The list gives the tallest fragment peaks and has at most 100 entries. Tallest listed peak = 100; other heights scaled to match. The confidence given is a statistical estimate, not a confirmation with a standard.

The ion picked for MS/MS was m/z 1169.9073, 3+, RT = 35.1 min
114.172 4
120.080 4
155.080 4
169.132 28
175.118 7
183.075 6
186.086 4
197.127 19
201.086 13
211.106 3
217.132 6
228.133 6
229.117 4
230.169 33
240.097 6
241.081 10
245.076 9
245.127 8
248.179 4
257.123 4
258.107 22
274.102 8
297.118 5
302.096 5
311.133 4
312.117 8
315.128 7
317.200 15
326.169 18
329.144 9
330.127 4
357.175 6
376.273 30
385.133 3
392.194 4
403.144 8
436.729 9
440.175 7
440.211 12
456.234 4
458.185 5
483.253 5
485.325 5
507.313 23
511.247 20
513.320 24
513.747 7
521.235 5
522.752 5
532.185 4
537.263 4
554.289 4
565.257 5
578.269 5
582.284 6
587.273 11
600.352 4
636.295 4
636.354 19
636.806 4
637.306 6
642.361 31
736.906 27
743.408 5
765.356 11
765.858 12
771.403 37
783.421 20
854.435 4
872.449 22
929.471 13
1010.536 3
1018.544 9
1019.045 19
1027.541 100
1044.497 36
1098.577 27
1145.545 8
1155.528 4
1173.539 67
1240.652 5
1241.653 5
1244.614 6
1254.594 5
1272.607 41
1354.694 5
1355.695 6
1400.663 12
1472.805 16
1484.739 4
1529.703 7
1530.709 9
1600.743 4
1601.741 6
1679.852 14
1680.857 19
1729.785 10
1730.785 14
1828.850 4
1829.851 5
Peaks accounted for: {"120.080": "immonium F", "169.132": "int(PV-CO)", "183.075": "int(EA-H2O)", "186.086": "int(NA)", "197.127": "int(PV)", "201.086": "int(EA)", "211.106": "int(VE-H2O)", "217.132": "int(PF-CO)", "228.133": "int(VQ)", "229.117": "int(VE)", "230.169": "whole tag", "240.097": "int(QE-H2O)", "245.076": "int(DE)", "245.127": "int(PF)", "257.123": "int(NAA)", "258.107": "int(QE)", "274.102": "int(TGD)", "297.118": "int(ENA-H2O)", "302.096": "int(GDE)", "311.133": "int(QEA-H2O)", "312.117": "int(EAE-H2O)", "315.128": "int(ENA)", "317.200": "b1", "326.169": "int(PVE)", "329.144": "int(QEA)", "330.127": "int(EAE)", "357.175": "int(EVQ)", "376.273": "y1", "392.194": "int(PFF)", "403.144": "int(ETGD)", "440.211": "int(PVEN)", "458.185": "int(QEAE)", "485.325": "a3", "507.313": "y2", "511.247": "int(PVENA)", "513.320": "b3", "521.235": "int(PFFE)", "582.284": "int(PVENAA)", "636.354": "y3", "642.361": "b4", "743.408": "a5", "771.403": "b5", "783.421": "y4", "854.435": "b6-H2O", "872.449": "b6", "929.471": "b7", "1027.541": "y6", "1044.497": "b8", "1098.577": "y7", "1145.545": "a9", "1155.528": "b9-H2O", "1173.539": "b9", "1240.652": "y9", "1241.653": "y9 13C", "1244.614": "a10", "1254.594": "b10-H2O", "1272.607": "b10", "1354.694": "y10", "1355.695": "y10 13C", "1400.663": "b11", "1529.703": "b12", "1530.709": "b12 13C", "1600.743": "b13", "1601.741": "b13 13C", "1679.852": "y13", "1680.857": "y13 13C", "1729.785": "b14", "1730.785": "b14 13C", "1828.850": "b15", "1829.851": "b15 13C"}
Proposed sequence: [TMT6plex]-SPVEETGDEVQEAEVPVENAAAPFFEMK[TMT6plex] - secure
PTMs: a TMT 6/10/11-plex tag on the N-terminus and a TMT 6/10/11-plex tag on K28
Theoretical neutral mass: 3506.7169 Da
Error: -4.8 ppm
Matched intensity: 81%
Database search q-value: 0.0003
Precursor neutral mass: 3506.700 Da

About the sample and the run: Cleavage enzyme: trypsin. Precursor fragmentation: HCD.